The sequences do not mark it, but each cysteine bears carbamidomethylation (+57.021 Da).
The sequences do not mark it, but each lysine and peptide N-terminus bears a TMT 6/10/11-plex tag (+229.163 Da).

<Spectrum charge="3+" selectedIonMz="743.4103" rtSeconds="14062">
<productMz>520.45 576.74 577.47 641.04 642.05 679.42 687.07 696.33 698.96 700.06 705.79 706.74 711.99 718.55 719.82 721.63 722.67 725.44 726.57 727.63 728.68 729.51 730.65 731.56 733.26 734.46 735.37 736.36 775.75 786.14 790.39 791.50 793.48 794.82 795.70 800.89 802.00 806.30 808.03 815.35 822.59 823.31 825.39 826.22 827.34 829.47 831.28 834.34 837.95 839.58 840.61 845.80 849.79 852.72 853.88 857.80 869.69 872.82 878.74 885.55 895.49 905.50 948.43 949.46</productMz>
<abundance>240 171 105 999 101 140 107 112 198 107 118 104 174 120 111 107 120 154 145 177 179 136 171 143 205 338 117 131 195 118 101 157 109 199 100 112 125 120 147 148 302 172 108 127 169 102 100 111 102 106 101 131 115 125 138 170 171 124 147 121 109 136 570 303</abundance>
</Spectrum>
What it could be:
1) IIHFPMALQPGDIFFPR: very low
Observed mass: 2227.209 Da
Fragment ions: 641.04 = b9++, 948.43 = y8, 949.46 = y8 M+1, 679.42 = y5, 905.50 = b14++, 696.33 = y12++

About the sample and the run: The biological source of the sample is Rattus norvegicus. Sample conditions: strain: Han Wistar (RjHan:WI); time: 12 weeks on diet; diet: CDAA and CSAA animals mixed in one TMT plex. For digestion, trypsin was used. Mass spectrometer: Orbitrap Fusion Lumos. Fragmentation method: CID. Low-resolution MS/MS; allow 0.5 m/z on fragment masses.